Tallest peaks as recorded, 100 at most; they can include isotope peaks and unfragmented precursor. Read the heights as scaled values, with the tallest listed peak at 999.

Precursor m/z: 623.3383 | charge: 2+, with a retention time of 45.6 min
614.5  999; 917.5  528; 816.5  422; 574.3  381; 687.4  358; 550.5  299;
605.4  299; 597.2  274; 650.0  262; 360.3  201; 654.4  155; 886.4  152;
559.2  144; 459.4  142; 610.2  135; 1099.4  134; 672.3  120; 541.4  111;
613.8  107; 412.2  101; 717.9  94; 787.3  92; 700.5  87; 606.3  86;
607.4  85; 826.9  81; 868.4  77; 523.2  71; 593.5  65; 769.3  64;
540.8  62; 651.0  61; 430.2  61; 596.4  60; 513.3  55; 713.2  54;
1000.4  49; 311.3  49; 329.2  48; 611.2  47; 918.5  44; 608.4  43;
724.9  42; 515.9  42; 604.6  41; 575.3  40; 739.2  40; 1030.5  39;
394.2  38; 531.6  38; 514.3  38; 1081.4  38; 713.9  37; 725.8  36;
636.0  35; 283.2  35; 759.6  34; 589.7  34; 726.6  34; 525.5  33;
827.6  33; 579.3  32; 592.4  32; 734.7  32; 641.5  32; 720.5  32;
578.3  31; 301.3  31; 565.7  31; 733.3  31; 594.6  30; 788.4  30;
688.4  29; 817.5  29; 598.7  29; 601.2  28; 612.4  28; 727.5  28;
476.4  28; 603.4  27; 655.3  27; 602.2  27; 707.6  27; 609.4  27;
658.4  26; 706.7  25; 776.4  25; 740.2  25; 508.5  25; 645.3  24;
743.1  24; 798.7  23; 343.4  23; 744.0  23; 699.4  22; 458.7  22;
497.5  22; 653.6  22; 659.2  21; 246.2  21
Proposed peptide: AGSLTELDVNVK (0.99)
Calculated mass: 1244.6612 Da
Cleavages seen: 9 of 11
Explained peaks: y2 246.2, a4 301.3, b4 329.2, y3 360.3, b5-H2O 412.2, b5 430.2, y4 or y8^2 459.4, y10-H2O^2 550.5, b6 559.2, y5 574.3, y5 iso1 575.3, precursor-H2O^2 614.5, b7-H2O 654.4, b7-H2O iso1 655.3, b7 672.3, y6 687.4, y6 iso1 688.4, b8-H2O 769.3, b8 787.3, b8 iso1 788.4, y7 816.5, y7 iso1 817.5, b9-H2O 868.4, b9 886.4, y8 917.5, y8 iso1 918.5, b10 1000.4, y9 1030.5, b11 1099.4

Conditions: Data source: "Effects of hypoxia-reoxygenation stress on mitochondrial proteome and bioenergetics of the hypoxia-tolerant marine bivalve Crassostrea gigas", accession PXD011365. The sample was sourced from Magallana gigas. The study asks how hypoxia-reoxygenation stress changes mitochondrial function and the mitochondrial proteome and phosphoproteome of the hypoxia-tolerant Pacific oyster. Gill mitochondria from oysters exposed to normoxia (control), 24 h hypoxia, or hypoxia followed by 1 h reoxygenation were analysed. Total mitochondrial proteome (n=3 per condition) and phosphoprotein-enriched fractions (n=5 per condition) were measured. Sample details: material: gill mitochondria. enzyme=trypsin. Method used for fragmentation: CID. Low-resolution MS/MS; allow 0.5 m/z on fragment masses.